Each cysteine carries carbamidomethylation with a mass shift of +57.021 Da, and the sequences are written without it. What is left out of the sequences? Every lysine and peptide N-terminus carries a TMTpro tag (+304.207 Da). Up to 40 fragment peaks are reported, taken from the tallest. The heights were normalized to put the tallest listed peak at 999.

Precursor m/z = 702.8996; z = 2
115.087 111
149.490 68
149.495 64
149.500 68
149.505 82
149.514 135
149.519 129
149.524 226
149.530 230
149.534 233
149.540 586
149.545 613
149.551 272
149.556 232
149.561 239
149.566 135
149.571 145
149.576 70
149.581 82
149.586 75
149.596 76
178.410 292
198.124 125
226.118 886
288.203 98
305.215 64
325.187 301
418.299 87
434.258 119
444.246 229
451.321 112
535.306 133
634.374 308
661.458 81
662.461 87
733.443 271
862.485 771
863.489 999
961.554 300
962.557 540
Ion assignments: cleaved tag = 305.215 | internal-VPQ = 325.187 | b1 = 434.258 | y4 = 444.246 | b2 = 535.306 | b3 = 634.374 | b4 = 733.443 | b5 = 862.485 | b6 = 961.554
Leading candidate: ETVVEVPQVT, probability 0.99
Theoretical neutral mass: 1403.7833 Da
Precursor error: +1.0 ppm
Explained intensity: 26%
Protein's organism: Homo sapiens
Termini: one end was not made by the enzyme

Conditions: Source species: Homo sapiens. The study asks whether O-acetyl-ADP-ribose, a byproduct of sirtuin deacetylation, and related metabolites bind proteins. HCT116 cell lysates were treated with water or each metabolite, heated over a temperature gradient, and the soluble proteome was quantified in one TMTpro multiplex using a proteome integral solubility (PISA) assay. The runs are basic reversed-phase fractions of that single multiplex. The sample: strain: HCT116; material: cell lysate; extract: soluble fraction after 48-58 °C heat gradient; multiplexed treatments: water control, O-acetyl-ADP-ribose, ADP-ribose, nicotinamide, NAD, AMP (1 mM each). Digest: trypsin. Spectra were acquired by HCD fragmentation; the instrument was Orbitrap Fusion Lumos.